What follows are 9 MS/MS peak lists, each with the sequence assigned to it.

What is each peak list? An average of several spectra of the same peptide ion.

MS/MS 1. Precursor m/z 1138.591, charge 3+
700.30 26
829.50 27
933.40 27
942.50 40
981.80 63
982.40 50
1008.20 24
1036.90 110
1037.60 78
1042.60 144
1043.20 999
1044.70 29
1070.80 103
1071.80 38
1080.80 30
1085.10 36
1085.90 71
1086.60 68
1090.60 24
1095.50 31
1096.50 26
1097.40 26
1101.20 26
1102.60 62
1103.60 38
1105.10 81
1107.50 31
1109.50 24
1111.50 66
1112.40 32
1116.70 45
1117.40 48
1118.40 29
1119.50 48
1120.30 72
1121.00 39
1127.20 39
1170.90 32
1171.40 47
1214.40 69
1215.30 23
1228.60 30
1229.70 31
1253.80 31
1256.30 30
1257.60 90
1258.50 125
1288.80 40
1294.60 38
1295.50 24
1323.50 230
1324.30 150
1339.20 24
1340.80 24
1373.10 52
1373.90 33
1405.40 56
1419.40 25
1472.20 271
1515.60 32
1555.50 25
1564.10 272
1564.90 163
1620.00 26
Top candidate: SAEPSPTVMSSSLGSNLSELDRLLLELNAVQR - good
Matched peaks:
700.30,y6
829.50,y7
942.50,y8
1070.80,y19 2+
1127.20,y20 2+
1214.40,y22 2+
1257.60,y23 2+
1323.50,y24 2+
1472.20,y27 2+
1564.10,y29 2+
1043.20,y29 3+

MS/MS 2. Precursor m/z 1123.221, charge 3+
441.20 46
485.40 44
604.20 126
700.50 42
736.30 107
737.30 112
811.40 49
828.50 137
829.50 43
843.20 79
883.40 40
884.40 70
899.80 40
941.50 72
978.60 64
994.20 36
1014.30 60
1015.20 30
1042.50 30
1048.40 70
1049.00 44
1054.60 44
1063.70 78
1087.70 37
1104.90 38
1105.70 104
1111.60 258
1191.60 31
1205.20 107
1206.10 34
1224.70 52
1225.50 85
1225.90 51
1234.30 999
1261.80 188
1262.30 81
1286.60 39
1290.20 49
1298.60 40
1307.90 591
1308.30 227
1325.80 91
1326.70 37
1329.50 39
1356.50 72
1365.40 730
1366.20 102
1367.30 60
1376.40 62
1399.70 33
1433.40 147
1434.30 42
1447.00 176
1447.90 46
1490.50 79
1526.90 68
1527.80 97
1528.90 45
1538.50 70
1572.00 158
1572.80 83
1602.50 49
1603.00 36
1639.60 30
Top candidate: QPYSYDFPEDVASALGTSFTHLLGATNPIQK - firm
Matched peaks:
485.40,y4
700.50,y6
828.50,y8
941.50,y9
1054.60,y10
1191.60,y11
1526.90,y14
843.20,y16 2+
899.80,y17 2+
978.60,y19 2+
1014.30,y20 2+
1063.70,y21 2+
1234.30,y24 2+
1307.90,y25 2+
1365.40,y26 2+
1447.00,y27 2+
1572.00,y29 2+
811.40,y8-NH3
736.30,b6-H2O
737.30,b6-NH3
883.40,b7-H2O
884.40,b7-NH3
1205.20,b22-H2O 2+
1261.80,b23-H2O 2+
1325.80,b25-H2O 2+
1433.40,b27-H2O 2+
829.50,y8 iso1

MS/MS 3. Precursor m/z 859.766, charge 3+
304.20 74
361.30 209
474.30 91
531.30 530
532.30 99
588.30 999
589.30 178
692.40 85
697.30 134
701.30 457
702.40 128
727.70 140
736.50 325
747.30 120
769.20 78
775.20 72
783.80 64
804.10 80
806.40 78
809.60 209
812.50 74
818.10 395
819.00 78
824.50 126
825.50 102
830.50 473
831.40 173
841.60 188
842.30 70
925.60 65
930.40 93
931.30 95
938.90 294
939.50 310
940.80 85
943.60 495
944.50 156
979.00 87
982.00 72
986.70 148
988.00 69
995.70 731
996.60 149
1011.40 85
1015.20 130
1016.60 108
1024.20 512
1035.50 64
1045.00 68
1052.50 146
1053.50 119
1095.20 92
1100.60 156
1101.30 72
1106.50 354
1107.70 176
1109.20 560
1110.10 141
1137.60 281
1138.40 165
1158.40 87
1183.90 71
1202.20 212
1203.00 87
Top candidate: PLDEELKDAFQNAYLELGGLGER - firm
Matched peaks:
304.20,y2
361.30,y3
474.30,y4
531.30,y5
588.30,y6
701.30,y7
830.50,y8
943.60,y9
1106.50,y10
1183.90,y21 2+
697.30,b6
1011.40,b9
1158.40,b10
736.50,b13 2+
818.10,b14 2+
938.90,b16 2+
995.70,b17 2+
1024.20,b18 2+
1052.50,b19 2+
1109.20,b20 2+
1137.60,b21 2+
1202.20,b22 2+
812.50,y8-H2O
925.60,y9-H2O
986.70,b17-H2O 2+
1015.20,b18-H2O 2+
532.30,y5 iso1
702.40,y7 iso1
831.40,y8 iso1
944.50,y9 iso1
1107.70,y10 iso1

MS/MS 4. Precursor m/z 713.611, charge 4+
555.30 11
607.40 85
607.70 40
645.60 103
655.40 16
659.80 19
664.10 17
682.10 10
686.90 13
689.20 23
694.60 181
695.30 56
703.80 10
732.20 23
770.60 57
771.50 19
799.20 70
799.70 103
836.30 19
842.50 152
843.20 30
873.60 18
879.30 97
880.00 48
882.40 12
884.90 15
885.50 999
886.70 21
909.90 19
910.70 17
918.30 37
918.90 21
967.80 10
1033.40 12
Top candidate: VVEESNLFDPERPSLGSELEALHQR - good
Matched peaks:
645.60,y17 3+
694.60,y18 3+
732.20,y19 3+
842.50,y22 3+
879.30,y23-H2O 3+
607.40,y5-NH3 or y16 3+
885.50,b16 2+ or y23 3+

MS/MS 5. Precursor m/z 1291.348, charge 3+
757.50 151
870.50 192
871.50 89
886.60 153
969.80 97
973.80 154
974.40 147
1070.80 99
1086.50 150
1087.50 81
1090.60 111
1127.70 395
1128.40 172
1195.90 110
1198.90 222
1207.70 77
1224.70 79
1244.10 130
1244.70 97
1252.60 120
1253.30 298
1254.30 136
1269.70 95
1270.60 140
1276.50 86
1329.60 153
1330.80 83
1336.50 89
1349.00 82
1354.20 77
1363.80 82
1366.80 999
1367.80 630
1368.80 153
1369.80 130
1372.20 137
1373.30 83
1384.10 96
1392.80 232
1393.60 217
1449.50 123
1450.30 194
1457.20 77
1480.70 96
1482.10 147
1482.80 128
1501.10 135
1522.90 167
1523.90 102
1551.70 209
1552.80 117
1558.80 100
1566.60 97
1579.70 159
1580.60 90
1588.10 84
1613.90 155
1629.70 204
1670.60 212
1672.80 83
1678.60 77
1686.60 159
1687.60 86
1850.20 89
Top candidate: SLLGKDVLFLKDCVGSEVENACANPAAGTVILLENLR - good
Matched peaks:
757.50,y6
870.50,y7
969.80,y8
1070.80,y9
1127.70,y10
1198.90,y11
1269.70,y12
1366.80,y13
1480.70,y14
1551.70,y15
1450.30,y28 2+
1629.70,y31 2+
1224.70,y35 3+
1086.50,b10
1678.60,y32-H2O 2+
1244.70,b24-H2O 2+
1392.80,b28-H2O 2+
1329.60,y26 2+ or b12
871.50,y7 iso1
1087.50,b10 iso1
1367.80,y13 iso1
1552.80,y15 iso1

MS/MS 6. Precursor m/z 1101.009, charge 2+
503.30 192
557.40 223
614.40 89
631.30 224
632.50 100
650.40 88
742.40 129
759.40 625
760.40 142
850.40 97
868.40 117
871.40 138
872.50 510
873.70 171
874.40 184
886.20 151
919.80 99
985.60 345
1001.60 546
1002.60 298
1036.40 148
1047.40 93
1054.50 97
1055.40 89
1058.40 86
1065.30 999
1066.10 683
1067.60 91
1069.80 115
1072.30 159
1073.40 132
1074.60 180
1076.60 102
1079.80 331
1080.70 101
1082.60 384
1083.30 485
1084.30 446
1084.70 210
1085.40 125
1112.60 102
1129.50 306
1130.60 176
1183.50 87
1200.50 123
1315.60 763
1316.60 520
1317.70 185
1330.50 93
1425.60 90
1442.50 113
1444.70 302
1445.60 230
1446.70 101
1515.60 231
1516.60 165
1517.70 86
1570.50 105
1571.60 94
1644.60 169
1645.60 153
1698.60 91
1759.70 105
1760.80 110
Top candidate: Q(-17.03)SKDDEAEWQELQQSIQR - firm
Matched peaks:
503.30,y4
631.30,y5
759.40,y6
872.50,y7
1001.60,y8
1129.50,y9
1315.60,y10
1444.70,y11
1515.60,y12
1644.60,y13
1759.70,y14
557.40,b5
886.20,b8
1072.30,b9
1200.50,b10
1442.50,b12
1570.50,b13
1698.60,b14
614.40,y5-NH3
742.40,y6-NH3
1112.60,y9-NH3
868.40,b8-H2O
1054.50,b9-H2O
1183.50,b10-NH3
1425.60,b12-NH3
760.40,y6 iso1
1002.60,y8 iso1
1073.40,b9 iso1
1130.60,y9 iso1
1316.60,y10 iso1
1445.60,y11 iso1
1516.60,y12 iso1
1571.60,b13 iso1
1645.60,y13 iso1
1760.80,y14 iso1

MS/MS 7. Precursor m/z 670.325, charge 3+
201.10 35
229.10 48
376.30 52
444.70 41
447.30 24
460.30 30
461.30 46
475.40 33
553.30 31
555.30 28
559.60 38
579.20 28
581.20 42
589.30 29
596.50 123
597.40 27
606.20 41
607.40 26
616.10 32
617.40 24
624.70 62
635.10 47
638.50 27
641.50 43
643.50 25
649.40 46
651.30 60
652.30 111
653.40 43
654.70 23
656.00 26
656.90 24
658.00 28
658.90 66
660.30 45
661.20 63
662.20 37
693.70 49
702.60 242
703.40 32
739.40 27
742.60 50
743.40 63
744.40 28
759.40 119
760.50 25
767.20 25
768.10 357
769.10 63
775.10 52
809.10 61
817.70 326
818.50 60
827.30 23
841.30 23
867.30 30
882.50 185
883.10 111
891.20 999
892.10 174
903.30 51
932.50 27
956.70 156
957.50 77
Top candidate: PMFVMGVNHEKYDNSLK - firm
Matched peaks:
461.30,y4
739.40,y6
702.60,y12 2+
768.10,y13 2+
817.70,y14 2+
891.20,y15 2+
956.70,y16 2+
229.10,b2
376.30,b3
606.20,b5
201.10,a2

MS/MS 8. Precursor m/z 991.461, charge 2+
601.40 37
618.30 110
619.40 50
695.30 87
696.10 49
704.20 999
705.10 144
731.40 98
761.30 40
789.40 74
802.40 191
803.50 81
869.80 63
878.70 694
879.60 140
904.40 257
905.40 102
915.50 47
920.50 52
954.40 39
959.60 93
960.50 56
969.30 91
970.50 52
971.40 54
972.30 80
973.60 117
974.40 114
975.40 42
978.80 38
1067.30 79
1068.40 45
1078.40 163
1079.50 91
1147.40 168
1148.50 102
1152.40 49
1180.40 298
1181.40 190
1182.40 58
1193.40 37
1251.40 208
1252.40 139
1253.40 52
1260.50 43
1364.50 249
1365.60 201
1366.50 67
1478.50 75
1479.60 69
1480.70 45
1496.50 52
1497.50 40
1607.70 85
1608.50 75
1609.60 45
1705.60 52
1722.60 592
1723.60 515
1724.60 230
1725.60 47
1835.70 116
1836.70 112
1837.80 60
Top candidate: Q(-17.03)DAYDGRDYIALNEDLK - firm
Matched peaks:
618.30,y5
731.40,y6
802.40,y7
915.50,y8
1078.40,y9
1193.40,y10
704.20,y12 2+
878.70,y15 2+
789.40,b7
904.40,b8
1067.30,b9
1180.40,b10
1251.40,b11
1364.50,b12
1478.50,b13
1607.70,b14
1722.60,b15
1835.70,b16
1705.60,b15-NH3
1152.40,a10
619.40,y5 iso1
803.50,y7 iso1
905.40,b8 iso1
1068.40,b9 iso1
1079.50,y9 iso1
1181.40,b10 iso1
1252.40,b11 iso1
1365.60,b12 iso1
1479.60,b13 iso1
1608.50,b14 iso1
1723.60,b15 iso1
1836.70,b16 iso1

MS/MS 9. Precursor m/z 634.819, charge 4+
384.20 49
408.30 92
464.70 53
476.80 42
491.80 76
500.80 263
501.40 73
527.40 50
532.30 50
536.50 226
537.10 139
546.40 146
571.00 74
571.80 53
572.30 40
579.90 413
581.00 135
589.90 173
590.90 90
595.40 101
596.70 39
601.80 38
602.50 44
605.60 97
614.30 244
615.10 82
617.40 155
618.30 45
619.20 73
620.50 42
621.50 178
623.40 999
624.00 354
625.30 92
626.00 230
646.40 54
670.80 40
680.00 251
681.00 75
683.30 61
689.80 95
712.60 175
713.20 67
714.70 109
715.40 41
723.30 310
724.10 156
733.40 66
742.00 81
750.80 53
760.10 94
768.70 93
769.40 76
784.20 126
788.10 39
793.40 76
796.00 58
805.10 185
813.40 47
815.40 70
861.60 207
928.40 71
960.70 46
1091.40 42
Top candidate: TGPQKTEDAYSISSAGKPTPSTQGK - firm
Matched peaks:
617.40,y6
815.40,y8
408.30,y8 2+
500.80,y10 2+
536.50,y11 2+
579.90,y12 2+
623.40,y13 2+
680.00,y14 2+
723.30,y15 2+
805.10,y16 2+
384.20,b4
928.40,b9
1091.40,b10
546.40,b10 2+
589.90,b11 2+
646.40,b12 2+
689.80,b13 2+
733.40,b14 2+
768.70,b15 2+
861.60,b17 2+
960.70,b19 2+
595.40,b6-H2O
760.10,b15-H2O 2+
618.30,y6 iso1

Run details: The origin of the sample is Rattus norvegicus. Dissociation method: CID. Fragment masses are of low resolution, good to about 0.5 m/z.